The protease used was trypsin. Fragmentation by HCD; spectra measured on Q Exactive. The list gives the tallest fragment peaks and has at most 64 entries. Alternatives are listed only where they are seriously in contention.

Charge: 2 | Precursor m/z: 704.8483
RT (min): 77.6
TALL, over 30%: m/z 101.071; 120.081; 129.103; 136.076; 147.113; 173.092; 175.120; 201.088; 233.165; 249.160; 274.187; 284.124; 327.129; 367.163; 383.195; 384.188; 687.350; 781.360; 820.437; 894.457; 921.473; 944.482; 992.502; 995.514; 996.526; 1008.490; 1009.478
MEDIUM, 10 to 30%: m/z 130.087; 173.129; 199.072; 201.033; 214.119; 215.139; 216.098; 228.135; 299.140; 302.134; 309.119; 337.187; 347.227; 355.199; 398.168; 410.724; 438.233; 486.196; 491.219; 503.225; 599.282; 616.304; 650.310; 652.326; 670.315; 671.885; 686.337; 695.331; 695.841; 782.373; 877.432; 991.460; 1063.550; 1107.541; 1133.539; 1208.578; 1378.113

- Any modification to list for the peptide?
  Yes, this peptide carries oxidation on M10.

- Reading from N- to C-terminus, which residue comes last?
  Lysine (K)

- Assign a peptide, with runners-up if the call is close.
  EATVNLMQEM[Oxidation]VK (85%); EATVNLM[Oxidation]QEMVK (15%)
Localization is not certain.

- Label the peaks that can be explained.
  immonium Q: 101.071
y1-H2O: 129.103
y1-NH3: 130.087
y1: 147.113
a2: 173.092
b2: 201.088
b3-H2O: 284.124
b3: 302.134
b4-H2O: 383.195
y5: 650.310
p-H2O²⁺: 695.841
y6: 781.360
y7-NH3: 877.432
y7: 894.457
y8-CH4SO: 944.482
y8-NH3: 991.460
y8: 1008.490
y9: 1107.541
y10: 1208.578